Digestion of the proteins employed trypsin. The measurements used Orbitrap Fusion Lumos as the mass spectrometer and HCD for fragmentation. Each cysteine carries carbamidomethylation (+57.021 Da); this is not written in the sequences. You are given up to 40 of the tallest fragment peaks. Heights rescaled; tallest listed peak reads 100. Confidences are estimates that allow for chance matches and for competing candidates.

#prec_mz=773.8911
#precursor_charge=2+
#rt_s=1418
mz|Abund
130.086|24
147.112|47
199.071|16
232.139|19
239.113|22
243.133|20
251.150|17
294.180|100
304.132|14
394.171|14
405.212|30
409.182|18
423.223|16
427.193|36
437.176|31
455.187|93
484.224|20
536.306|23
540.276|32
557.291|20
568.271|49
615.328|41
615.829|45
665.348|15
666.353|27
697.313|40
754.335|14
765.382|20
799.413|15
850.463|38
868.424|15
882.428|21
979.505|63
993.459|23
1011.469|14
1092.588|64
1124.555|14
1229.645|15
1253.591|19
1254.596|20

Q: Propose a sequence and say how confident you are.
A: DTTHLEGKELEFK
Assignment confidence: confident, 99%
Other candidates: none

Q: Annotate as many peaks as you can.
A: y1 at 147.11, y2 at 294.18, y3 at 423.22, y4 at 536.31, y5 at 665.35, y7 at 850.46, y8 at 979.51, y9 at 1092.59, y10 at 1229.65, y10 2+ at 615.33, b4 at 455.19, b5 at 568.27, b6 at 697.31, b7 at 754.34, b8 at 882.43, b9 at 1011.47, b10 at 1124.56, b11 at 1253.59, y1-NH3 at 130.09, y3-H2O at 405.21, b2-H2O at 199.07, b4-H2O at 437.18, b9-H2O at 993.46, a4 at 427.19, a5 at 540.28, p-NH3 2+ at 765.38, int. TH at 239.11, int. LE at 243.13, int. HL at 251.15, y10 2+ isotope at 615.83, b11 isotope at 1254.60

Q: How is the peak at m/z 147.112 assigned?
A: m/z 147.112 corresponds to y1, i.e. the last residue (K), charge 1+.

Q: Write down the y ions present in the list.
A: y1, y2, y3, y4, y5, y7, y8, y9 and y10.

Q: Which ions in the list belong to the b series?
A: b4, b5, b6, b7, b8, b9, b10 and b11.

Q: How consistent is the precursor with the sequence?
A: With a calculated m/z of 773.8910, the error comes to +0.1 ppm.